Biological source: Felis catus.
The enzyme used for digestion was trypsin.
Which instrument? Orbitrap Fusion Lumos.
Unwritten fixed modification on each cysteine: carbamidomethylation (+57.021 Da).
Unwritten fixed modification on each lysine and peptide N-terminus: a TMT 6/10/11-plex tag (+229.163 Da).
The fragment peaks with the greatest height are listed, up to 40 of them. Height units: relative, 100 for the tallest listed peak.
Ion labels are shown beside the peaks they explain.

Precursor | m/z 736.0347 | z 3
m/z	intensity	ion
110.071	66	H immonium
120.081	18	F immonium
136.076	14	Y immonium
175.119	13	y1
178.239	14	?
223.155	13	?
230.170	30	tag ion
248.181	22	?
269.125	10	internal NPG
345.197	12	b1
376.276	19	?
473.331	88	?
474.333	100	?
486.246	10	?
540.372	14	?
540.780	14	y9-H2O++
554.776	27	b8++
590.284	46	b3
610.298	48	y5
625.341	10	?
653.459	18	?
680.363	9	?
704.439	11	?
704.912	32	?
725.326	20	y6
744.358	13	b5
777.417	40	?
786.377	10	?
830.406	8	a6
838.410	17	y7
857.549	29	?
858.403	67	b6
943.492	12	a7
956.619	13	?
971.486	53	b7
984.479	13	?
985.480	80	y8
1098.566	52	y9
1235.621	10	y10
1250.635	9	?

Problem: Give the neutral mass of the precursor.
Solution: Result 2205.082 Da; calc: (m/z − 1.00728) × 3.

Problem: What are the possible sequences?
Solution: DMNPGNLHLFIN[+0.9840]AYNSR (99%)

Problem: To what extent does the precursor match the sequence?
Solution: Calculated m/z 736.0353 implies an error of -0.8 ppm.

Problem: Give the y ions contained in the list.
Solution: y1, y5, y6, y7, y8, y9 and y10.